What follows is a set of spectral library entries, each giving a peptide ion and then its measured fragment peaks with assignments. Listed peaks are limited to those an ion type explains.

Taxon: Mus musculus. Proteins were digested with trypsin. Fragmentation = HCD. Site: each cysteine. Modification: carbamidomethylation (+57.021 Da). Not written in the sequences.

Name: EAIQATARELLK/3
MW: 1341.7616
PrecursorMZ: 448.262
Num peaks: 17
101.071 36 Q immonium
102.055 24 a1
129.102 70 y1-H2O
130.086 100 y1-NH3
147.113 81 y1
173.092 35 a2
183.077 29 b2-H2O
201.087 11 b2
242.150 10 internal-IQ
260.196 13 y2
296.160 8 b3-H2O
451.277 7 y8++
506.301 9 y9-H2O++
506.794 26 y9-NH3++
729.464 8 y6
830.510 23 y7
901.542 11 y8
Certainty: very strong

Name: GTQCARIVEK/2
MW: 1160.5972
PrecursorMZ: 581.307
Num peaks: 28
101.071 64 Q immonium
102.055 13 E immonium
129.102 100 y1-H2O
130.086 86 y1-NH3
131.082 47 a2
133.043 10 C(cam) immonium
141.066 58 b2-H2O
147.113 96 y1
159.077 31 b2
258.145 68 y2-H2O
269.124 16 b3-H2O
276.155 29 y2
375.224 9 y3
493.266 19 y8-H2O++
493.758 15 y8-NH3++
502.271 11 y8++
644.408 9 y5
674.304 35 b6
715.447 31 y6
759.394 25 a7
787.389 29 b7
858.464 47 a8
875.479 76 y7
886.457 33 b8
986.510 19 y8-NH3
987.505 30 a9
1003.536 30 y8
1015.500 29 b9
Certainty: very strong

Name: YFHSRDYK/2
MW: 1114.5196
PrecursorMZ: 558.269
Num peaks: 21
101.108 3 K immonium
110.072 50 H immonium
120.081 28 F immonium
129.102 100 y1-H2O
130.086 23 y1-NH3
136.076 62 Y immonium
147.113 32 y1
283.144 20 a2
285.134 3 internal-FH
292.166 5 y2-H2O
310.176 17 y2
394.196 8 y6-H2O++
403.201 12 y6++
430.189 2 b3-H2O
476.736 2 y7++
496.226 7 internal-HSRD
650.324 2 y5-H2O
651.309 2 y5-NH3
668.337 20 y5
805.395 25 y6
806.357 7 b6
Certainty: very strong

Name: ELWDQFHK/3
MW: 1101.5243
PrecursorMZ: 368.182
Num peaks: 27
101.071 4 Q immonium
102.055 4 a1
110.072 35 H immonium
120.081 13 F immonium
129.102 12 y1-H2O
130.086 9 y1-NH3
147.113 10 y1
159.092 100 W immonium
215.139 13 a2
225.124 4 b2-H2O
244.093 8 internal-DQ
257.140 4 internal-FH-CO
266.161 11 y2-H2O
271.639 11 y4-NH3++
280.153 2 y4++
284.172 15 y2
285.134 13 internal-FH
302.114 2 internal-WD
337.666 6 y5++
413.191 3 internal-QFH
422.193 7 y6-NH3++
431.240 8 y3
528.220 4 internal-DQFH
541.289 2 y4-H2O
542.273 5 y4-NH3
559.298 4 y4
674.325 11 y5
Certainty: very strong